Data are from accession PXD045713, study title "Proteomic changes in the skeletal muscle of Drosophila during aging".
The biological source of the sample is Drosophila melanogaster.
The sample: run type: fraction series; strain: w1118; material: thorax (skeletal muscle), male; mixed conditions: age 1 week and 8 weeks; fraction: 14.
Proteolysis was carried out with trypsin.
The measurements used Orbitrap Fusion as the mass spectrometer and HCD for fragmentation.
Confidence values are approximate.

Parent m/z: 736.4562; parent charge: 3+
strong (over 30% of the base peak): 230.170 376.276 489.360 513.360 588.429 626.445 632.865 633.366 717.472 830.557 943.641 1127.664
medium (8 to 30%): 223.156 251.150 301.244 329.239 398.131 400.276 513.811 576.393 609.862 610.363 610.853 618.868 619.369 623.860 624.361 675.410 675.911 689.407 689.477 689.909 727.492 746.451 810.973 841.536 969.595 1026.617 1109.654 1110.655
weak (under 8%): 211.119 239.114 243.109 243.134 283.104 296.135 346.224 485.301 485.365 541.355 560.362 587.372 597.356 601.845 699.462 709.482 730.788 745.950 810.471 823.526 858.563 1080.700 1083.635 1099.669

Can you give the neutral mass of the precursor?
2206.347 Da, where the mass equals 3 times (m/z − 1.00728).

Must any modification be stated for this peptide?
Yes: a TMT 6/10/11-plex tag on the N-terminus and a TMT 6/10/11-plex tag on K16.

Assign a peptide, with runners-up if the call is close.
[TMT6plex]-VALLTNQGTHIIEVLK[TMT6plex]
Assignment confidence: 99%
Other candidates: none in contention

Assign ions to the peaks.
211.12 is int(TH-CO) | 223.16 is int(HI-CO) | 230.17 is cleaved tag | 239.11 is int(TH) | 243.11 is int(NQ) | 243.13 is int(IE) | 251.15 is int(HI) | 296.14 is int(GTH) | 301.24 is a1 | 329.24 is b1 | 376.28 is y1 | 400.28 is b2 | 485.37 is a3 | 489.36 is y2 | 513.36 is b3 | 588.43 is y3 | 623.86 is b10-H2O++ | 624.36 is b10-H2O++ M+1 | 626.45 is b4 | 632.87 is b10++ | 633.37 is b10++ M+1 | 675.41 is y10-NH3++ | 675.91 is y10-NH3++ M+1 | 689.41 is b11++ | 689.91 is b11++ M+1 | 699.46 is y4-H2O | 709.48 is b5-H2O | 717.47 is y4 | 727.49 is b5 | 730.79 is p-NH3+++ | 745.95 is b12++ | 810.47 is b13++ | 823.53 is b6-H2O | 830.56 is y5 | 841.54 is b6 | 943.64 is y6 | 969.60 is b7 | 1026.62 is b8 | 1080.70 is y7 | 1099.67 is a9 | 1109.65 is b9-H2O | 1110.66 is b9-H2O M+1 | 1127.66 is b9

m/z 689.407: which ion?
The peak at m/z 689.407 is the ion b11++, which here means the first 11 residues (VALLTNQGTHI), charge 2+.

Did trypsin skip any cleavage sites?
No.

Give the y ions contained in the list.
y1, y2, y3, y4, y5, y6 and y7.